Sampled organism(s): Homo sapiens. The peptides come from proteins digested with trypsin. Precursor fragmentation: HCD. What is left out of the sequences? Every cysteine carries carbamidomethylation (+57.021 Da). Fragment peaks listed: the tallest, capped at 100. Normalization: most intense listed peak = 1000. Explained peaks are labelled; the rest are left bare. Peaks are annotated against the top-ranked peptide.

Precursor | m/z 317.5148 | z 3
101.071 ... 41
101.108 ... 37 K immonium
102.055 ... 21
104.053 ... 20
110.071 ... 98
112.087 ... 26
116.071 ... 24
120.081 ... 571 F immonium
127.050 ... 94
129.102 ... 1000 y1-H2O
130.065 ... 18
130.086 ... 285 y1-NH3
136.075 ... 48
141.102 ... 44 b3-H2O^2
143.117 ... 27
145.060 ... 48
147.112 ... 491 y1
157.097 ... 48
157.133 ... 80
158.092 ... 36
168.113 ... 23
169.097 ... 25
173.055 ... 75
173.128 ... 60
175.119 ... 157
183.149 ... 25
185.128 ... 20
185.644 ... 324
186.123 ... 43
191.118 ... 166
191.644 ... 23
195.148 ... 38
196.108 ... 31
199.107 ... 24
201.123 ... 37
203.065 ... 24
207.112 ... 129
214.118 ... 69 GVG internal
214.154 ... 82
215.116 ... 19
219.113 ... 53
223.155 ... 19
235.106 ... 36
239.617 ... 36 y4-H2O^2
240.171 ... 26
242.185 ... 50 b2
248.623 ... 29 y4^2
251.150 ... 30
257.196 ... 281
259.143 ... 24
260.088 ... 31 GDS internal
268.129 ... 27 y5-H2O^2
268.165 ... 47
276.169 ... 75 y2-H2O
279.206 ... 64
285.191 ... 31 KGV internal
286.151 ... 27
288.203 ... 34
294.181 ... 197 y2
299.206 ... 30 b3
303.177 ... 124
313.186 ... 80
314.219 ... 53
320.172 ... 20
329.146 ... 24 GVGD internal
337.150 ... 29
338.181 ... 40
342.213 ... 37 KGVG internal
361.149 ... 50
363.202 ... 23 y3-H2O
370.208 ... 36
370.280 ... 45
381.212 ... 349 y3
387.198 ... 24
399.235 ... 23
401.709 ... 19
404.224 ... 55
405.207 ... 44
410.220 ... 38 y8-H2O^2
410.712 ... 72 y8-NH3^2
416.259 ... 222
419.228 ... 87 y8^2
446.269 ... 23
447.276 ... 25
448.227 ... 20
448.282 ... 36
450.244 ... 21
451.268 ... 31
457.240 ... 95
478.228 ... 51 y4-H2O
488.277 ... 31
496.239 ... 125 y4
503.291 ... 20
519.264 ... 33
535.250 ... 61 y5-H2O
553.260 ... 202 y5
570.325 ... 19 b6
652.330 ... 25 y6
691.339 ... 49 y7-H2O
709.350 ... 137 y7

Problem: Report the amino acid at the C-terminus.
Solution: Residue: lysine (K).

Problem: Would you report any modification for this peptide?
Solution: No, none to report.

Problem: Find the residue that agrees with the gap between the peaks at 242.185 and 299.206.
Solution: Peak-to-peak difference 57.021; matches glycine (G), residue mass 57.021.

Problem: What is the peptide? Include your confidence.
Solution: {"LKGVGDSFK": "99%"}

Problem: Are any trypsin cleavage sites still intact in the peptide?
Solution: The peptide has 1, after K2.

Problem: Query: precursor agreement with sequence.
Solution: The error is -0.7 ppm relative to the theoretical m/z of 317.5150.

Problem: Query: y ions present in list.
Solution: y1, y2, y3, y4, y5, y6, y7 and y8.